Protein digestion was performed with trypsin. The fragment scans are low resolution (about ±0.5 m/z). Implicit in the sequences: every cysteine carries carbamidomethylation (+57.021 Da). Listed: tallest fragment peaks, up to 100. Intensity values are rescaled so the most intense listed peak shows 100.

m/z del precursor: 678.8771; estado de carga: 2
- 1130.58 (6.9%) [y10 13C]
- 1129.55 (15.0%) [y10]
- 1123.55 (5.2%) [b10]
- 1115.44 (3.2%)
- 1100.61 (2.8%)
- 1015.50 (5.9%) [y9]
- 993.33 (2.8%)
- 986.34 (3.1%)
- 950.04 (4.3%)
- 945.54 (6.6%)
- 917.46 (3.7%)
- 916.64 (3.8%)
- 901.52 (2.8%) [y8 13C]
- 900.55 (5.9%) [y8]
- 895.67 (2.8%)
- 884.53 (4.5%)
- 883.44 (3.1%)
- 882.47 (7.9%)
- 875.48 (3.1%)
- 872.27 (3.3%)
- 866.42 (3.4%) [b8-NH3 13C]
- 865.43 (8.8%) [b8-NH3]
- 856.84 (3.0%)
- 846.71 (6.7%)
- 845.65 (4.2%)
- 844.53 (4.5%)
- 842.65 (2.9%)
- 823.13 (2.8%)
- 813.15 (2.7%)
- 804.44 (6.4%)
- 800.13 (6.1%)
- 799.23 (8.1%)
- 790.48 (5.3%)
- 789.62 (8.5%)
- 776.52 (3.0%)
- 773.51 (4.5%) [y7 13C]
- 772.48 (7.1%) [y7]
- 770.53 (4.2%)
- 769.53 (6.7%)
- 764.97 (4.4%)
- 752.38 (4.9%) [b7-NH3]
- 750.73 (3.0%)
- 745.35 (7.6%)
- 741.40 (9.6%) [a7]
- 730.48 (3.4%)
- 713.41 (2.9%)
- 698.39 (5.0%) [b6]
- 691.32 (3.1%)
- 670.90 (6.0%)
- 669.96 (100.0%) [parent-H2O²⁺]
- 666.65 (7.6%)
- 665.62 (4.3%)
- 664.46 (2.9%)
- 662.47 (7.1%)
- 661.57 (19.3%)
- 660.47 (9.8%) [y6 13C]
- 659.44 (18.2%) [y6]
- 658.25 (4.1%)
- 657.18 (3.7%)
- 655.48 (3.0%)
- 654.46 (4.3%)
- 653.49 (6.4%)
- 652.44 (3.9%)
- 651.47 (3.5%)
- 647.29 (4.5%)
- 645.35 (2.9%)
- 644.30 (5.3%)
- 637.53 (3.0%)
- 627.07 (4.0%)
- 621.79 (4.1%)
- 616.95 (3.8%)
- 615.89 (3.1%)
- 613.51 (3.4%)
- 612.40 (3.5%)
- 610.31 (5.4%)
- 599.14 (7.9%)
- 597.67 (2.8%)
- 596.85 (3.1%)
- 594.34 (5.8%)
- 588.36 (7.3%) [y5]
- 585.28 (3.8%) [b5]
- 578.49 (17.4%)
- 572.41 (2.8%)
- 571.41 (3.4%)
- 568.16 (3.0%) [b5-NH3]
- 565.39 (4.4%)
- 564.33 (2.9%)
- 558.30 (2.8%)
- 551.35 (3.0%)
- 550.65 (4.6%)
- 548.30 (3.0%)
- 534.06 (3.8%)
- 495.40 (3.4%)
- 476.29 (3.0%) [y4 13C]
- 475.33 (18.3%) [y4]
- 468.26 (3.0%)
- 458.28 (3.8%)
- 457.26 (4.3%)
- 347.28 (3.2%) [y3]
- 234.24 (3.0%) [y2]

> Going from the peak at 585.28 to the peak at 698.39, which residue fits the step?
Taking the difference yields 113.11, in agreement with leucine or isoleucine (L/I), residue mass 113.08.

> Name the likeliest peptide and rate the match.
NLNDQIAIQISK
Confidence: 0.99

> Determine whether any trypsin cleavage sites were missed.
No missed sites.

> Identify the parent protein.
Tetraspanin (A0A8W8IN23), residues 264 to 275 (not unique: other genes encoding it, 1).